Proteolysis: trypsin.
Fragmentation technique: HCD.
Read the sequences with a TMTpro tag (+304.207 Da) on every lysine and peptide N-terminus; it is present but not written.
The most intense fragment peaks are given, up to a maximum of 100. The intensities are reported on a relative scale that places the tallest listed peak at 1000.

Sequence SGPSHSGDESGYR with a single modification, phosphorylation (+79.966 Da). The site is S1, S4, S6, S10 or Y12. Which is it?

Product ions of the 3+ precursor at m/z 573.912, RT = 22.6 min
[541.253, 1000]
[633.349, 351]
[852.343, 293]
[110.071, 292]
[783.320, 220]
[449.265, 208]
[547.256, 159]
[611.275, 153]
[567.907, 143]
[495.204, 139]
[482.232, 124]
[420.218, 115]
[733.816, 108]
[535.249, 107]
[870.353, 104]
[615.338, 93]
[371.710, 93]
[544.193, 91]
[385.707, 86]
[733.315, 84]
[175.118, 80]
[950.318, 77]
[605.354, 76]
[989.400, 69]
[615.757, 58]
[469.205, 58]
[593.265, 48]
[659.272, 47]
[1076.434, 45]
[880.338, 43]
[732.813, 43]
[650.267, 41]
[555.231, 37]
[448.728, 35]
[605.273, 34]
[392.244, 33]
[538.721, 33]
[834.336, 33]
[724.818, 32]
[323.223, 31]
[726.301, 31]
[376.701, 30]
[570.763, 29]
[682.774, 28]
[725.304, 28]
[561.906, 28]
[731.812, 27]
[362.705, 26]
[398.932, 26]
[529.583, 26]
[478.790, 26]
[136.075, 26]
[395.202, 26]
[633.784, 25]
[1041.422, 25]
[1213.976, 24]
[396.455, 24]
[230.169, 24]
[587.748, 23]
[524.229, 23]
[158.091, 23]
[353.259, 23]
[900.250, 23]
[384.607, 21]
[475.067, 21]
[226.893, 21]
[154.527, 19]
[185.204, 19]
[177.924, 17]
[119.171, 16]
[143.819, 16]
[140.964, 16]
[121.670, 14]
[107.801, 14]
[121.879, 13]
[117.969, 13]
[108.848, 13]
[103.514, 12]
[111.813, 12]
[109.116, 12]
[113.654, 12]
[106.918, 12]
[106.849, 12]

The fragment evidence, b5++ at 385.707, y9++ at 544.193 and b4 at 633.349, agrees with S6 but not with S4. The assignment to S6 agrees with y4 at 482.232, y5 at 611.275 and y7 at 783.320, while the assignment to S10 does not. S6 fits b2 at 449.265, y9++ at 544.193 and b4 at 633.349; the alternative, S1, fails to. The residue carrying it is S6: SGPSHS[+79.9663]GDESGYR.

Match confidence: almost certain
Explained peaks: precursor-H3PO4+++ (541.25) | b4 (633.35) | y8-H3PO4 (852.34) | immonium H (110.07) | y7 (783.32) | b2 (449.27) | y5 (611.28) | precursor-H2O+++ (567.91) | y9-H3PO4++ (495.20) | y4 (482.23) | b6-H3PO4++ (420.22) | b4-H2O (615.34) | y9++ (544.19) | b5++ (385.71) | y1 (175.12) | y8 (950.32) | a4 (605.35) | y9-H3PO4 (989.40) | y12-H3PO4++ (615.76) | b6++ (469.21) | y5-H2O (593.27) | y10-H3PO4 (1076.43) | b8++ (555.23) | b7-H3PO4++ (448.73) | b1 (392.24) | y10-H3PO4++ (538.72) | y6 (726.30) | b5-H2O++ (376.70) | b9-H3PO4++ (570.76) | b11-H2O++ (682.77) | immonium Y (136.08) | y3 (395.20) | y1-NH3 (158.09)